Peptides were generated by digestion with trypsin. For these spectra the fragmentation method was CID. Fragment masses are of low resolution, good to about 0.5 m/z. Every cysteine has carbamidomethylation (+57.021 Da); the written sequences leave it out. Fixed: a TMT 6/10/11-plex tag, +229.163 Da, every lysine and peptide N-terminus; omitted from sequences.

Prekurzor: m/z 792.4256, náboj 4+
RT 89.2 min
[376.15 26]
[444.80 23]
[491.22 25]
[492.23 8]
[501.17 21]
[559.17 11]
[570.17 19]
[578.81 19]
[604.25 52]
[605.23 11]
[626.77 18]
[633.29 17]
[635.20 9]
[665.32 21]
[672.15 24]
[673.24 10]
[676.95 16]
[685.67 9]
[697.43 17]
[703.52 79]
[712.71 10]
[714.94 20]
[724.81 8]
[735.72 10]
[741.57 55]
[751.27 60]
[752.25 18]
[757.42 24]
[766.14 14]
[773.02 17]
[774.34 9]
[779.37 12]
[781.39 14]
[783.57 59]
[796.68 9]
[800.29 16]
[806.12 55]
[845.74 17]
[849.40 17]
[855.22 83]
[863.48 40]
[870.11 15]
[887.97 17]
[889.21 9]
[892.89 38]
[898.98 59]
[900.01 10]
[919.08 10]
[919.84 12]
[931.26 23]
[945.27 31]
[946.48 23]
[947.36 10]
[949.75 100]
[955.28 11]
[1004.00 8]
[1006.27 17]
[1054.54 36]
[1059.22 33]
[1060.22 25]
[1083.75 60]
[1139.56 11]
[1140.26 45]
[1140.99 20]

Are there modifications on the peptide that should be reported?
No reportable modification.

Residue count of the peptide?
24 residues long.

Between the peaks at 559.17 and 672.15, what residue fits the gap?
A residue mass of 113.08, that of leucine or isoleucine (L/I), matches the observed gap of 112.98.

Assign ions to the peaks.
y1 at 376.15, y5^2 at 444.80, y2 at 491.22, y2+i at 492.23, b3 at 559.17, y3 at 604.25, y3+i at 605.23, b4 at 672.15, b4+i at 673.24, y16^3 at 703.52, y10^2 at 714.94, y17^3 at 741.57, y4 at 751.27, y4+i at 752.25, y11^2 at 783.57, b20^3 at 806.12, b21^3 at 855.22, y12^2 at 863.48, b14^2 or y21^3 at 870.11, b22^3 at 892.89, y13^2 at 898.98, b7 at 945.27, y14^2 at 949.75, y15^2 at 1006.27, y16^2 at 1054.54, b8 at 1059.22, b8+i at 1060.22, b18^2 at 1083.75, b19^2 at 1140.26

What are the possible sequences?
VVMITGDNPLTACHVAQELHFIDK
Match confidence: 0.99
Next best: none close

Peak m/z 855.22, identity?
At m/z 855.22 the ion is b21^3, which denotes the first 21 residues (VVMITGDNPLTACHVAQELHF), charge 3+.

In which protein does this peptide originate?
Endoplasmic reticulum transmembrane helix translocase (Atp13a1, Q9EPE9), residues 740 to 763; it is shared, with other genes numbering 1.